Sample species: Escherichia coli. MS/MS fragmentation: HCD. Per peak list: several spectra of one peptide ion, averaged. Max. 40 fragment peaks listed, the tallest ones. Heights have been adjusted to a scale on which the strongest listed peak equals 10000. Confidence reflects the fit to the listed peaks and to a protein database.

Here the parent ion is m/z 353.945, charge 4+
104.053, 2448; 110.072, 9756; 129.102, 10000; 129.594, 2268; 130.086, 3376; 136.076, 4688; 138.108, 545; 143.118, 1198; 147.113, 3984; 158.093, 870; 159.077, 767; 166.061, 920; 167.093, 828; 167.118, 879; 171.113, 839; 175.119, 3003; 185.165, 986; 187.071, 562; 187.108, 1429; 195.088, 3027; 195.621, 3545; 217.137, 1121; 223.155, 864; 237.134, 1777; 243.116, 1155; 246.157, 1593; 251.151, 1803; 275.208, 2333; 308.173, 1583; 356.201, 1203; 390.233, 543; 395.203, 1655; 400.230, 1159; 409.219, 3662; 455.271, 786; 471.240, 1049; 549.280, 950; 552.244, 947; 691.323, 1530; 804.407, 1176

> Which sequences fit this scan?
KMLVHLGEDDKK (prob. 0.99)

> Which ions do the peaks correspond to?
129.102	y1-H2O
110.072	immonium H
147.113	y1
195.621	y3++
130.086	y1-NH3
104.053	immonium M
275.208	y2
129.594	y2-NH3++
251.151	int HL
237.134	int VH
308.173	int HLG
691.323	y6
187.108	y3-NH3++
356.201	b3-NH3
143.118	int LG-CO
804.407	y7
243.116	b2-NH3
471.240	y8++
223.155	int HL-CO
171.113	int LG
455.271	b4-NH3
159.077	int GE-CO
187.071	int GE
138.108	y2++
390.233	y3

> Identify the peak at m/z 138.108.
For m/z 138.108, the assignment is y2++: the last 2 residues (KK), charge 2+.

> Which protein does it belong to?
Type I restriction enzyme EcoKI methylase subunit (hsdM, P08957), residues 73 to 84.